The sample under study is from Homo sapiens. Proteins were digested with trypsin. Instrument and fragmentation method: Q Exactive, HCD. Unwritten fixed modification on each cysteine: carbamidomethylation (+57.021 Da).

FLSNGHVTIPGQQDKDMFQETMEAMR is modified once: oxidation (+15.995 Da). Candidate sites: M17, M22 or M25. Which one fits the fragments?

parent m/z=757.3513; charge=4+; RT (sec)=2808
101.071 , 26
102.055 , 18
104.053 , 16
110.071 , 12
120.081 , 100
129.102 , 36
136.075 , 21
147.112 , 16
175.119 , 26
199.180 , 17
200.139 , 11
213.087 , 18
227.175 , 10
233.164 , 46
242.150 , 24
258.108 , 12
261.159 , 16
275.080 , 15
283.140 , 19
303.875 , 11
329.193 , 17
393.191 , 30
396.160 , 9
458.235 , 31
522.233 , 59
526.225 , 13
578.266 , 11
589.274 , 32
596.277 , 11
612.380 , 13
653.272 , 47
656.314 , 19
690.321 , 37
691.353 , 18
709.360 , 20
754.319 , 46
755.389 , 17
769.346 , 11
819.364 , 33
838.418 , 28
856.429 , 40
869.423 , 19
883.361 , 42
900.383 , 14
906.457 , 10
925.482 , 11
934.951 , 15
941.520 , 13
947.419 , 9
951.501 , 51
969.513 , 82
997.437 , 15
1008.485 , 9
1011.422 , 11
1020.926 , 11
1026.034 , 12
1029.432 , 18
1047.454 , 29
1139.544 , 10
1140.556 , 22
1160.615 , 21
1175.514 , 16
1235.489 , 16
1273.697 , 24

The site is M25, and the peptide is written FLSNGHVTIPGQQDKDMFQETMEAM(ox)R. y3 at 393.191 and y4 at 522.233 will fit M25 but will not fit M22. Localization to M25 is in line with y4 at 522.233, y5 at 653.272 and y6 at 754.319; localization to M17 is not.

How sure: 99%
Fragment ions: 175.119 -> y1; 393.191 -> y3; 522.233 -> y4; 653.272 -> y5; 754.319 -> y6; 883.361 -> y7; 1011.422 -> y8; 1029.432 -> y17 2+; 261.159 -> b2; 656.314 -> b6; 755.389 -> b7; 856.429 -> b8; 969.513 -> b9; 869.423 -> b16 2+; 934.951 -> b17 2+; 1008.485 -> b18 2+; 329.193 -> y3-CH4SO; 458.235 -> y4-CH4SO; 589.274 -> y5-CH4SO; 690.321 -> y6-CH4SO; 819.364 -> y7-CH4SO; 947.419 -> y8-CH4SO; 997.437 -> y17-CH4SO 2+; 1020.926 -> y17-NH3 2+; 838.418 -> b8-H2O; 951.501 -> b9-H2O; 233.164 -> a2; 941.520 -> a9; 258.108 -> int QE; 283.140 -> int PGQ; 396.160 -> int SNGH; 526.225 -> int PGQQD; 101.071 -> imm Q; 102.055 -> imm E; 104.053 -> imm M; 110.071 -> imm H; 120.081 -> imm F